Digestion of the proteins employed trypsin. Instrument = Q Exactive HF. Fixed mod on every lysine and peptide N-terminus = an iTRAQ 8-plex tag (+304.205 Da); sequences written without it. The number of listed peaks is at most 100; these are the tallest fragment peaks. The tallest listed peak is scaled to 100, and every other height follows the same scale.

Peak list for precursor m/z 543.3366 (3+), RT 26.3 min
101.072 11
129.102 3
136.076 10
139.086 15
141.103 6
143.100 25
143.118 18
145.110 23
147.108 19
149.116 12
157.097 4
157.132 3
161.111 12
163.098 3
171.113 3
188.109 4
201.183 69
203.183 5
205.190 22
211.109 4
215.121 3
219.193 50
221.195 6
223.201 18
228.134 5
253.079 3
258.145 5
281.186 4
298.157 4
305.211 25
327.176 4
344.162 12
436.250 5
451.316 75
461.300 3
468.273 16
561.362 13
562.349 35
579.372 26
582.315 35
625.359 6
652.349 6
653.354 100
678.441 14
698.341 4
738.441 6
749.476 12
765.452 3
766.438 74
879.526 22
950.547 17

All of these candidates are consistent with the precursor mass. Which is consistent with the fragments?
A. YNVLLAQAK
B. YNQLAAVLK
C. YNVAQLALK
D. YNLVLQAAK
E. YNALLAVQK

Option E: YNALLAVQK. Matched b and y fragment ions: 3 for A, 3 for B, 3 for C, 3 for D and 10 for E.

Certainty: 99%
Fragment matches: imm(Q) (101.072), imm(Y) (136.076), internal AV-CO (143.118), internal AV (171.113), internal VQ (228.134), whole tag (305.211), y1 (451.316), b1 (468.273), y2-H2O (561.362), y2-NH3 (562.349), y2 (579.372), b2 (582.315), a3 (625.359), b3 (653.354), y3 (678.441), a4 (738.441), y4 (749.476), b4 (766.438), b5 (879.526), b6 (950.547)